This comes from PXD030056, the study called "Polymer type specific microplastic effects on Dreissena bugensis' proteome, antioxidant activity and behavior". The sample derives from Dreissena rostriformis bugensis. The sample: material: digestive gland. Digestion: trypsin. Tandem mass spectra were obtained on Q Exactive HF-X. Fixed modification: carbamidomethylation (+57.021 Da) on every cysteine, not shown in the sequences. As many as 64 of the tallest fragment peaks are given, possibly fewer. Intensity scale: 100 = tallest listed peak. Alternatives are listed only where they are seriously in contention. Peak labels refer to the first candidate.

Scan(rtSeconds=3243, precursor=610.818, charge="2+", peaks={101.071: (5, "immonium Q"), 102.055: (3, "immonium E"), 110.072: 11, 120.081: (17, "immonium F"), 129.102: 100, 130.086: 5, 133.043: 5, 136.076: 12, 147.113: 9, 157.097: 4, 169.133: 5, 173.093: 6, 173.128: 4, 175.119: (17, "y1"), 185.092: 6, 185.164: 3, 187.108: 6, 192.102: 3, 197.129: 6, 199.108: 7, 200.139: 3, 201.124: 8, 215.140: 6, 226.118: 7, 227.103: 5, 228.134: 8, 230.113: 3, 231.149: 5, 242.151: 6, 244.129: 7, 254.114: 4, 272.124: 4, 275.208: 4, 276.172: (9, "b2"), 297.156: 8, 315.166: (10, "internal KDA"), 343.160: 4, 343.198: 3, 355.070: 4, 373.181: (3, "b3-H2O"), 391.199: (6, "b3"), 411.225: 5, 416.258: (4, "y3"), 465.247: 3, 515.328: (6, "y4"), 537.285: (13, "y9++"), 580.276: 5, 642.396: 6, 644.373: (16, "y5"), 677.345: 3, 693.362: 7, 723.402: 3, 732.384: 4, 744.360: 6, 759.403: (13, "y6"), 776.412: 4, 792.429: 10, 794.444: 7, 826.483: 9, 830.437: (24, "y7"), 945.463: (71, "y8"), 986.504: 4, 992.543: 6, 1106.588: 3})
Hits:
* FKDADEVLQR (confidence 0.99)
Theoretical neutral mass: 1219.6197 Da; Neutral mass: 1219.621 Da; Order taken from the database: L8-Q9